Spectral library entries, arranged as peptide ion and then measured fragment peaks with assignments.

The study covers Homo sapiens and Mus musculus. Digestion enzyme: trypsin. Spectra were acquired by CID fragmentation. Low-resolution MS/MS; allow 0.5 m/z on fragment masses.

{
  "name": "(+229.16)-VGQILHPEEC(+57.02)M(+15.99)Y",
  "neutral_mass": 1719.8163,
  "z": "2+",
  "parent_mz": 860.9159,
  "ions": [[1563.65, 2], [1406.93, 3], [1392.77, 3, "b10"], [1374.62, 2], [1322.99, 3], [1233.52, 2], [1232.75, 5, "b9"], [1188.18, 3], [1143.52, 1], [1104.63, 2, "b8 isotope"], [1103.49, 6, "b8"], [1100.02, 2], [1094.69, 1], [1087.41, 2], [1075.30, 1], [1072.26, 2], [1065.36, 4], [1040.28, 2], [1037.49, 2], [1009.67, 2], [1004.58, 3], [1003.73, 2], [981.34, 9, "y7"], [974.48, 2, "b7"], [970.61, 2], [963.21, 3], [960.26, 3], [887.91, 4], [877.53, 81, "b6"], [851.73, 4], [849.51, 10, "a6"], [846.17, 4], [845.53, 7], [844.24, 60, "y6"], [842.81, 5], [839.47, 2], [838.03, 2], [836.99, 3], [830.03, 3], [828.98, 100], [828.34, 2], [826.40, 2], [824.07, 2], [823.41, 1], [819.94, 7], [817.27, 3], [812.03, 5], [804.05, 4], [800.96, 2], [783.20, 3], [781.81, 3], [780.30, 16], [779.22, 2], [771.26, 2], [770.42, 18, "b11²⁺"], [766.78, 1], [763.49, 1], [757.95, 2], [746.96, 8], [740.50, 43, "b5"], [738.22, 13], [734.30, 2], [729.11, 2], [725.81, 2], [724.89, 9], [712.66, 2], [704.26, 4], [703.52, 14], [702.81, 4], [700.56, 2], [696.75, 9, "y11²⁺ or b10²⁺"], [694.96, 2], [692.68, 2], [688.65, 2], [682.92, 2], [665.52, 3], [663.32, 3], [656.13, 4], [655.18, 2], [651.19, 2], [644.71, 4], [644.09, 2], [627.46, 10, "b4"], [625.88, 2], [622.33, 2], [616.99, 5], [602.66, 3], [600.34, 3], [599.33, 5, "a4"], [595.38, 1], [571.87, 2], [552.23, 3], [515.04, 2], [514.31, 4, "b3"], [493.17, 2], [489.13, 6, "y3"], [456.80, 2], [419.13, 4], [377.25, 2], [329.14, 4]]
}
Confidence: 99%